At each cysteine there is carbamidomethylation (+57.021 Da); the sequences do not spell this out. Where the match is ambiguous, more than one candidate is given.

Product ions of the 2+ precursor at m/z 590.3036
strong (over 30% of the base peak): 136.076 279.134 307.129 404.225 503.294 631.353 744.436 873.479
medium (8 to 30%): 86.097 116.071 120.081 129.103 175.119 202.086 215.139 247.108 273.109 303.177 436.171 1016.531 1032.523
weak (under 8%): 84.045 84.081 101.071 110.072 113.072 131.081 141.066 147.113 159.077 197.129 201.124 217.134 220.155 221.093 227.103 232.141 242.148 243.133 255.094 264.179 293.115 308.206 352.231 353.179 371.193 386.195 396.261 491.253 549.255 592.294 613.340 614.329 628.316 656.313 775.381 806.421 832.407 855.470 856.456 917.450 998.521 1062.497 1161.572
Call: YE[Methyl]ELQVTAGR (confidence 0.90)
Elemental formula: C51H82N14O18
Calculated monoisotopic mass: 1178.5932 Da
Intensity explained: 76%
Cleavages seen: 9 of 9
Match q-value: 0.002
From protein: Keratin, type II cytoskeletal 6A (KRT6A, P02538)
Taxon: Homo sapiens
Annotated peaks: 279.134 -> a2 | 873.479 -> y8 | 307.129 -> b2 | 136.076 -> Y immonium | 631.353 -> y6 | 744.436 -> y7 | 503.294 -> y5 | 404.225 -> y4 | 436.171 -> b3 | 86.097 -> L/I immonium | 1016.531 -> y9 | 175.119 -> y1 | 303.177 -> y3 | 273.109 -> internal E[Methyl]E | 215.139 -> internal EL-28 | 998.521 -> y9-18 | 614.329 -> y6-17 | 386.195 -> internal E[Methyl]EL | 353.179 -> internal ELQ-18 | 232.141 -> y2 | 855.470 -> y8-18 | 101.071 -> Q immonium | 84.045 -> E-18 immonium | 242.148 -> internal LQ | 549.255 -> b4 | 243.133 -> internal EL | 856.456 -> y8-17 | 201.124 -> internal VT | 613.340 -> y6-18 | 371.193 -> internal ELQ

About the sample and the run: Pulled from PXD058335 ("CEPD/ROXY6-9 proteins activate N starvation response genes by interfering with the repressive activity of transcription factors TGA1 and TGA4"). The sample material stems from Arabidopsis thaliana. Conditions of this sample: strain: Col-0; material: root; treatment: biotin 150 µM, 1 h; extract: streptavidin pull-down of biotinylated proteins. The sample was digested using trypsin. Tandem mass spectra were obtained on Q Exactive HF. Fragments with a clear isotope pattern were recalculated as singly charged ions.